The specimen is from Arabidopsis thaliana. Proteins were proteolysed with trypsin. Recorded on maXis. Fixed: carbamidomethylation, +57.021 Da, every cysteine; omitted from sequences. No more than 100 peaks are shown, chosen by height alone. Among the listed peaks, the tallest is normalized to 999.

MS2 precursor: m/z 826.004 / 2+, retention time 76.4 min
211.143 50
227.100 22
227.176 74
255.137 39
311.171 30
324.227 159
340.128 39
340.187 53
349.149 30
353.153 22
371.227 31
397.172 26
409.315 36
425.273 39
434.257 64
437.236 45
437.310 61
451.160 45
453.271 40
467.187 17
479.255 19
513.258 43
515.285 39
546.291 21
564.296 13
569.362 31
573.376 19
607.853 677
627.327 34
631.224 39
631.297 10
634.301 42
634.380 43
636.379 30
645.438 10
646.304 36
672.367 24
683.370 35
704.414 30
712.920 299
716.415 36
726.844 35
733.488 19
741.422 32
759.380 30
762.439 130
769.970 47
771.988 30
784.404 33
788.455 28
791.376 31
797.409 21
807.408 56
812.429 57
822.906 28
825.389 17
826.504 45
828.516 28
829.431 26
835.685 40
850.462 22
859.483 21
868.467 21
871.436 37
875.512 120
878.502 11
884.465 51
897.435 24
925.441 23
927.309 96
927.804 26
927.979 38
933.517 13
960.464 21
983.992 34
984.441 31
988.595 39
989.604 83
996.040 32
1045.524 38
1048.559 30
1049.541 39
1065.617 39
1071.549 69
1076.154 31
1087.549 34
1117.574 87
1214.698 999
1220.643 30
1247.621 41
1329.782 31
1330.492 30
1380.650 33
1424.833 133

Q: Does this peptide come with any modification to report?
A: The answer is no.

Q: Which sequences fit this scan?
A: LLPLPELLQSISSIK
ID confidence: 0.99

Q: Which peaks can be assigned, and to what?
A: 434.257 = y4 | 634.380 = y6 | 762.439 = y7 | 875.512 = y8 | 988.595 = y9 | 1214.698 = y11 | 607.853 = y11^2 | 1424.833 = y13 | 712.920 = y13^2 | 227.176 = b2 | 324.227 = b3 | 437.310 = b4 | 704.414 = y13-NH3^2 | 409.315 = a4 | 211.143 = int. LP | 227.100 = int. PE | 340.187 = int. LPE | 437.236 = int. PLPE | 453.271 = int. LPEL

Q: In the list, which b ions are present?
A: b2, b3 and b4.

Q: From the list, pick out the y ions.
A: y4, y6, y7, y8, y9, y11 and y13.